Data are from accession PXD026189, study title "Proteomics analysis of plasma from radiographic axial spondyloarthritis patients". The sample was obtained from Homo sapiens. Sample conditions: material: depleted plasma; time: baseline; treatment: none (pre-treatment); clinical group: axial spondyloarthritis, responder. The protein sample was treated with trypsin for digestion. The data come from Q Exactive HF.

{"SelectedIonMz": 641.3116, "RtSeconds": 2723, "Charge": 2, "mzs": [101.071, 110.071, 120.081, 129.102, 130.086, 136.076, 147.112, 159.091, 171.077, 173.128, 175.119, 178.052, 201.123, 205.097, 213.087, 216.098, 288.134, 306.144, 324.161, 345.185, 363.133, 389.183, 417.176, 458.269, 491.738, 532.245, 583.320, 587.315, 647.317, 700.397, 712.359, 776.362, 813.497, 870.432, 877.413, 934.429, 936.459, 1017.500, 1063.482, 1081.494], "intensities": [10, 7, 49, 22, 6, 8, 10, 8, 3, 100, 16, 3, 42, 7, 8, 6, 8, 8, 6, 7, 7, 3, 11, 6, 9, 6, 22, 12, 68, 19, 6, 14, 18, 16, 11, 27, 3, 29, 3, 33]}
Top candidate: TVFGTEPDM[Oxidation]IR (confident)
Calculated mass: 1280.6071 Da
Precursor error: +1.2 ppm
Intensity explained: 72%
Backbone bonds with an ion: 6 of 10
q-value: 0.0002
Protein: Beta-Ala-His dipeptidase (CNDP1, Q96KN2)
Position in protein: 436-446
Organism: Homo sapiens
Observed mass: 1280.609 Da
Order not fixed by the main ion series: T1-V2, P7-I10
Annotated peaks:
Imm-F 120.081
a2 173.128
y1 175.119
b2 201.123
internal-FG 205.097
internal-PD 213.087
internal-FGT-H2O 288.134
internal-FGT 306.144
y5(2+) 324.161
y5-CH4SO 583.320
y5 647.317
y6-CH4SO 712.359
y6 776.362
y8-CH4SO 870.432
y7 877.413
y8 934.429
y9-CH4SO 1017.500
y9-H2O 1063.482
y9 1081.494